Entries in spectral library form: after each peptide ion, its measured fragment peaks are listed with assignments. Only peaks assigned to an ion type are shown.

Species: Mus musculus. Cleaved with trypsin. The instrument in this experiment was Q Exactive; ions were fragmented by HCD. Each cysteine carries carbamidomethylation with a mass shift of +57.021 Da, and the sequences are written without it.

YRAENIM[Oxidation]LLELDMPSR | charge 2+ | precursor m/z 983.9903
112.0869|0.04 "imm. R-NH3", 136.0755|0.10 "imm. Y",
158.0923|0.04 "y1-NH3", 175.1185|0.21 "y1",
245.1231|0.04 "y2-NH3", 303.1446|0.18 "b2-NH3",
320.1707|0.08 "b2", 342.1759|0.15 "y3-NH3",
359.2027|0.11 "y3", 374.1798|0.04 "b3-NH3",
472.2352|0.04 "y4-H2O", 473.2158|0.07 "y4-NH3",
490.2431|1.00 "y4", 520.2495|0.06 "b4",
606.2963|0.04 "a5", 634.2918|0.04 "b5",
718.3530|0.09 "y6", 951.9880|0.20 "precursor-CH4SO²⁺",
960.4722|0.04 "y8", 1073.5573|0.05 "y9",
1156.5964|0.08 "y10-CH4SO", 1157.6067|0.11 "y10-CH4SO 13C",
1185.6207|0.04 "b10-CH4SO", 1413.7350|0.22 "b12-CH4SO"
Estimated confidence: 0.99

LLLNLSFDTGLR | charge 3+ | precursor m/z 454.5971
120.0805|1.00 "imm. F", 158.0918|0.10 "y1-NH3",
175.1183|0.27 "y1", 199.1797|0.42 "a2",
200.1386|0.11 "internal-LN-CO", 207.1120|0.11 "internal-SF-CO",
227.1744|0.30 "b2", 228.1333|0.30 "internal-LN",
235.1065|0.06 "internal-SF", 263.1015|0.06 "internal-FD",
271.1751|0.05 "y2-NH3", 288.2020|0.04 "y2",
328.1970|0.05 "y3-NH3", 340.2583|0.05 "b3",
341.2173|0.20 "internal-LLN", 345.2231|0.22 "y3",
428.2568|0.04 "y4-H2O", 429.2437|0.05 "y4-NH3",
446.2704|0.65 "y4", 543.2864|0.09 "y5-H2O",
561.2974|0.35 "y5", 690.3545|0.08 "y6-H2O",
708.3651|0.21 "y6", 777.3864|0.07 "y7-H2O",
795.3965|0.09 "y7"
Estimated confidence: 0.99

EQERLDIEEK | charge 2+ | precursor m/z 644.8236
102.0552|0.36 "a1", 129.1021|0.72 "y1-H2O",
130.0860|0.56 "y1-NH3", 147.1125|0.48 "y1",
240.0975|0.13 "b2-H2O", 241.0816|0.07 "b2-NH3",
243.1330|0.05 "internal-IE", 258.1443|0.61 "y2-H2O",
276.1551|0.27 "y2", 385.2181|0.06 "internal-RLD",
387.1866|0.18 "y3-H2O", 405.1968|0.04 "y3",
514.2609|0.04 "internal-ERLD", 518.2816|0.10 "y4",
525.2408|0.08 "b4-H2O", 543.2514|0.10 "b4",
635.8160|0.06 "precursor-H2O²⁺", 753.3513|0.37 "b6-H2O",
771.3621|1.00 "b6", 866.4359|0.09 "b7-H2O",
867.4272|0.05 "b7-NH3", 884.4466|0.25 "b7",
985.4936|0.28 "a8", 995.4790|0.14 "b8-H2O",
1013.4891|0.48 "b8", 1114.5359|0.17 "a9",
1142.5319|0.16 "b9"
Estimated confidence: 0.99